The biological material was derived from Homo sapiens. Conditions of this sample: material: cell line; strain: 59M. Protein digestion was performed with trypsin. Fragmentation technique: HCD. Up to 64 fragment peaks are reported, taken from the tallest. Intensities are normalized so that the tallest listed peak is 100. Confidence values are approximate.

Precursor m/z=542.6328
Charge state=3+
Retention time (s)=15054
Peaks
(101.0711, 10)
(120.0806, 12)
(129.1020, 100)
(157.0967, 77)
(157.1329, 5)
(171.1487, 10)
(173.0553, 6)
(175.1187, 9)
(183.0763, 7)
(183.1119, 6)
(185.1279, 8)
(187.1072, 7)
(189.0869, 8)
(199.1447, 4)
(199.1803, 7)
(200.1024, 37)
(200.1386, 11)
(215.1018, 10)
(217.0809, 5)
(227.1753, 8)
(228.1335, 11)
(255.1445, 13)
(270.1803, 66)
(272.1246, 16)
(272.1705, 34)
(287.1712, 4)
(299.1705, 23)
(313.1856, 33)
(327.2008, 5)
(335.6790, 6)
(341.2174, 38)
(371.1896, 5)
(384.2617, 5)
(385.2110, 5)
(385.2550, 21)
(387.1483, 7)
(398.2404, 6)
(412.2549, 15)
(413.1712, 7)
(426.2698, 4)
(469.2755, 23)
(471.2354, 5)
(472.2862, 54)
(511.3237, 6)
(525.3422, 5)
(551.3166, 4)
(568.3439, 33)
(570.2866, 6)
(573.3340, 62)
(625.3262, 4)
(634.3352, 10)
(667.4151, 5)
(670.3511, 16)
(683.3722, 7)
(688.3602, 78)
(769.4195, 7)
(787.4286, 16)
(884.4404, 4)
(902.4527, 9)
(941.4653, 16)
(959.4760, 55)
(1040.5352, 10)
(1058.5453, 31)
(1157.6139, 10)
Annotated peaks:
- y1 +R, 175.1187
- y2 +P, 272.1705
- y3 +L, 385.2550
- y4 +S, 472.2862
- y5 +T, 573.3340
- y5++, 287.1712
- y6 +D, 688.3602
- y7 +V, 787.4286
- y8 +D, 902.4527
- y9 +G, 959.4760
- y10 +V, 1058.5453
- y11 +V, 1157.6139
- b1 +(carb)-I, 157.0967
- b2 +L, 270.1803
- b3 +A, 341.2174
- b4 +Q, 469.2755
- b5 +V, 568.3439
- b6 +V, 667.4151
- y2-NH3, 255.1445
- y4-NH3++, 228.1335
- y6-H2O, 670.3511
- y6-H2O++, 335.6790
- y7-H2O, 769.4195
- y7-H2O++, 385.2110
- y8-H2O, 884.4404
- y9-H2O, 941.4653
- y9-H2O++, 471.2354
- y10-H2O, 1040.5352
- y12-H2O++, 634.3352
- b5-NH3, 551.3166
- a1, 129.1020
- int LA-CO, 157.1329
- int VV-CO, 171.1487
- int GD, 173.0553
- int LA, 185.1279
- int DV-CO, 187.1072
- int TS, 189.0869
- int VV, 199.1447
- int AQ, 200.1024
- int DV, 215.1018
- int DT, 217.0809
- int VGD, 272.1246
- int AQV, 299.1705
- int LAQ, 313.1856
- int QVV, 327.2008
- int VVGD, 371.1896
- int GDVD, 387.1483
- int AQVV, 398.2404
- int LAQV, 412.2549
- imm(Q), 101.0711
Candidates, best first:
1) (carb)-ILAQVVGDVDTSLPR (99%)
Mods: carbamylation on the N-terminus
Molecular formula: C70H120N20O24
Intensity explained: 92%
Bond coverage: 14 of 14
Species: Homo sapiens
Precursor neutral mass: 1624.877 Da
Order not fixed by the main ion series: none